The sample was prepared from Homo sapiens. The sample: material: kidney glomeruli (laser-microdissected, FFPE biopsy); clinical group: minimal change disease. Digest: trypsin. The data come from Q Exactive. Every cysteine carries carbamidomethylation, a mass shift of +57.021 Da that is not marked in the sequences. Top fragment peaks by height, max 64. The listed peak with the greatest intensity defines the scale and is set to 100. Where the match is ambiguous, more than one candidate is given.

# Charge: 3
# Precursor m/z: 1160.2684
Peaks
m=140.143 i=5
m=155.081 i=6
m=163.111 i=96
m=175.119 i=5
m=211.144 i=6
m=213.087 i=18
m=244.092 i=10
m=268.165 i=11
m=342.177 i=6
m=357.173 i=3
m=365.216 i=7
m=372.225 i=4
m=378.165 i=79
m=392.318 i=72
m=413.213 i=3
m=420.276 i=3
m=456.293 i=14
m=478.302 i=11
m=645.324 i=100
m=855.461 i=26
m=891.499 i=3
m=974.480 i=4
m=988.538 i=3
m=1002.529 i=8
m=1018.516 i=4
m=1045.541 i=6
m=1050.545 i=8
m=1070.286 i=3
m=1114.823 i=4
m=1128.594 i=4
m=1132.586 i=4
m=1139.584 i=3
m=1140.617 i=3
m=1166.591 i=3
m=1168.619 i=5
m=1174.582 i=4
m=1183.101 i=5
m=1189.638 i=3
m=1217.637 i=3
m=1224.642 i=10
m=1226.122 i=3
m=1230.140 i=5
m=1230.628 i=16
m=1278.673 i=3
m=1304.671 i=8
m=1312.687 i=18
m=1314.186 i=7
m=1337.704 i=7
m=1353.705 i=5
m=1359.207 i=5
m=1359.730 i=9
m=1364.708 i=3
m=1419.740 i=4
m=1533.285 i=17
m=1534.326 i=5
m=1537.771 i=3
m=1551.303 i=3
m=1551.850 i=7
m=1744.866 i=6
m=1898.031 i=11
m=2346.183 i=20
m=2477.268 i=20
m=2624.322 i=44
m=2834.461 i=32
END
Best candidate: LAGDKYQAAVQALREEVESFASLFPLPGLPDF - 60%
Observed mass: 3477.783 Da
Peak identities: [(378.165, "y_3"), (645.324, "y_6"), (855.461, "y_8"), (1002.529, "y_9"), (357.173, "b_4"), (2477.268, "b_23"), (2624.322, "b_24"), (1312.687, "b_24^2+"), (2834.461, "b_26"), (1551.303, "b_29^2+"), (2346.183, "b_22-H2O"), (1230.140, "b_23-H2O^2+"), (1230.628, "b_23-NH3^2+"), (155.081, "int PG"), (211.144, "int PL"), (213.087, "int PD"), (244.092, "int AGD"), (268.165, "int LPG"), (365.216, "int PLPG"), (478.302, "int PLPGL")]